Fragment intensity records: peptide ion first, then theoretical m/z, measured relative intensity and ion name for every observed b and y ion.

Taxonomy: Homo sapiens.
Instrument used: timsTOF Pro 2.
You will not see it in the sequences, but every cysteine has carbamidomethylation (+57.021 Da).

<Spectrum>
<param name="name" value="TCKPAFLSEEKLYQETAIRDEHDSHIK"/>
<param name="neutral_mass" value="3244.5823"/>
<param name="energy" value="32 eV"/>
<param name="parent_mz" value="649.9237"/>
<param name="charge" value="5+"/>
<mz>484.288 599.315 660.836 705.339 711.360 736.374 839.911 865.416 921.442 1042.032</mz>
<intensity>40 63 56 53 94 74 100 41 81 59</intensity>
<assignment>"y_4" "y_5" "y_11++" "b_6" "y_12++" "y_6" "y_14++" "y_7" "y_15++" "y_17++"</assignment>
</Spectrum>

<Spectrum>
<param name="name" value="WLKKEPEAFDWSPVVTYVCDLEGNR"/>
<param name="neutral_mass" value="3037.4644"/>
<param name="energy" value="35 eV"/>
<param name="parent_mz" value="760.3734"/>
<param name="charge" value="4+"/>
<mz>300.171 346.183 432.187 475.226 563.253 565.306 588.310 622.819 685.403 703.337 759.375 761.372 807.901 857.435 863.368 897.928 906.970 957.493 962.436 982.536 1039.025 1088.559 1125.499 1168.575 1226.088 1226.547 1244.631 1282.630 1325.615 1424.684 1517.742</mz>
<intensity>61 28 57 75 24 40 56 46 17 100 18 28 31 50 72 24 20 24 64 57 9 54 39 17 17 56 20 35 9 17 48</intensity>
<assignment>"b_2" "y_3" "y_7++" "y_4" "y_9++" "b_9++" "y_5" "b_10++" "b_5" "y_6" "b_12++" "y_13++" "b_13++" "b_14++" "y_7" "y_15++" "b_15++" "b_16++" "y_8" "b_8" "b_17++" "b_18++" "y_9" "b_19++" "b_20++" "y_10" "b_10" "b_21++" "y_11" "y_12" "b_12"</assignment>
</Spectrum>

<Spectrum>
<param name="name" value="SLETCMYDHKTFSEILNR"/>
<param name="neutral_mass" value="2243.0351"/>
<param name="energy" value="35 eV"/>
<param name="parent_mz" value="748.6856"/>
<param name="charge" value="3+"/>
<mz>201.123 431.214 622.841 683.792 731.405 827.406 907.422 957.945 979.521 1022.467 1035.469 1079.009 1107.616 1244.675</mz>
<intensity>43 86 83 17 16 16 87 38 46 62 89 36 100 16</intensity>
<assignment>"b_2" "b_4" "y_10++" "b_11++" "y_6" "y_13++" "y_14++" "y_15++" "y_8" "y_16++" "b_17++" "y_17++" "y_9" "y_10"</assignment>
</Spectrum>

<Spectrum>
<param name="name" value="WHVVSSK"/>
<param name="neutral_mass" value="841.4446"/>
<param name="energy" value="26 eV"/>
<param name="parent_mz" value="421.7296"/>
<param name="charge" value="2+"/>
<mz>234.145 321.177 324.146 420.245 423.214 519.314 522.282 609.314 656.373</mz>
<intensity>54 55 70 51 100 64 24 31 40</intensity>
<assignment>"y_2" "y_3" "b_2" "y_4" "b_3" "y_5" "b_4" "b_5" "y_6"</assignment>
</Spectrum>

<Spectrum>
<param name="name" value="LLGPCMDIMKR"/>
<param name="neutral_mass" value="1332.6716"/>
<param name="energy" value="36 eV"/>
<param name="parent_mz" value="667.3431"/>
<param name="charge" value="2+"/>
<mz>303.214 434.254 547.338 662.365 793.406 953.437 1050.489 1107.511 1220.595</mz>
<intensity>18 41 43 73 18 70 20 79 100</intensity>
<assignment>"y_2" "y_3" "y_4" "y_5" "y_6" "y_7" "y_8" "y_9" "y_10"</assignment>
</Spectrum>

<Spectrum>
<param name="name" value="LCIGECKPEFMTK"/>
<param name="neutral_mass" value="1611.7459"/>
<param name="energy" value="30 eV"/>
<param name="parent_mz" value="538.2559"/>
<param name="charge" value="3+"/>
<mz>248.160 274.122 379.201 387.206 520.749 526.269 585.270 613.781 670.323 750.338 752.365 880.460 1040.490 1226.554</mz>
<intensity>58 25 100 10 33 10 54 68 46 25 70 27 36 25</intensity>
<assignment>"y_2" "b_2" "y_3" "b_3" "y_8++" "y_4" "y_9++" "y_10++" "y_11++" "y_12++" "y_6" "y_7" "y_8" "y_10"</assignment>
</Spectrum>

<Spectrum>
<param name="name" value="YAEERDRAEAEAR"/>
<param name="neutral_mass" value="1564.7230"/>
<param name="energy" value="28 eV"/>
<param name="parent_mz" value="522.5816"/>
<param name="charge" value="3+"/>
<mz>235.108 246.156 288.143 364.150 375.199 382.664 401.712 446.236 459.225 460.715 493.193 496.233 537.276 560.755 575.278 596.273 601.797 646.315 649.294 660.794 666.319 696.313 701.837 764.321 802.417 1120.502</mz>
<intensity>11 33 5 19 18 3 54 24 21 50 3 6 5 37 21 16 7 42 18 100 18 23 17 27 3 1</intensity>
<assignment>"b_2" "y_2" "y_5++" "b_3" "y_3" "b_6++" "y_7++" "y_4" "y_8++" "b_7++" "b_4" "b_8++" "y_9++" "b_9++" "y_5" "b_10++" "y_10++" "y_6" "b_5" "b_11++" "y_11++" "b_12++" "y_12++" "b_6" "y_7" "b_9"</assignment>
</Spectrum>

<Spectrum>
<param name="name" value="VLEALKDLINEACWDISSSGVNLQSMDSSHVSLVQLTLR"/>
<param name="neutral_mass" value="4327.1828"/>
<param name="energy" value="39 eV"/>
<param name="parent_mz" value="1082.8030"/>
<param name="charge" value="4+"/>
<mz>619.853 769.445 885.940 900.967 942.482 995.614 1092.576 1136.092 1179.608 1223.124 1264.639 1337.179</mz>
<intensity>46 35 100 63 89 67 65 18 88 81 44 60</intensity>
<assignment>"b_11++" "b_7" "b_15++" "y_16++" "b_16++" "b_9" "y_20++" "y_21++" "y_22++" "y_23++" "b_23++" "y_25++"</assignment>
</Spectrum>

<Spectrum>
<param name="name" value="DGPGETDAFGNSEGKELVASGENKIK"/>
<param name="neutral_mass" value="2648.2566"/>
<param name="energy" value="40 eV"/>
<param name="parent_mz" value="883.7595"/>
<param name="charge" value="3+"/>
<mz>270.108 327.130 423.738 456.173 502.335 557.220 672.247 686.893 688.399 743.284 775.431 794.931 846.468 852.871 880.463 890.353 945.536 947.374 953.997 981.440 989.516 1047.029 1058.620 1097.553 1162.074 1190.585 1252.083</mz>
<intensity>38 24 40 46 21 9 28 40 21 19 28 59 41 35 28 41 9 43 34 18 55 26 33 100 39 49 19</intensity>
<assignment>"b_3" "b_4" "y_8++" "b_5" "y_4" "b_6" "b_7" "y_13++" "y_6" "b_8" "y_7" "y_15++" "y_8" "b_17++" "y_17++" "b_9" "y_9" "b_10" "y_18++" "b_20++" "y_19++" "y_20++" "y_10" "y_21++" "y_22++" "y_23++" "b_25++"</assignment>
</Spectrum>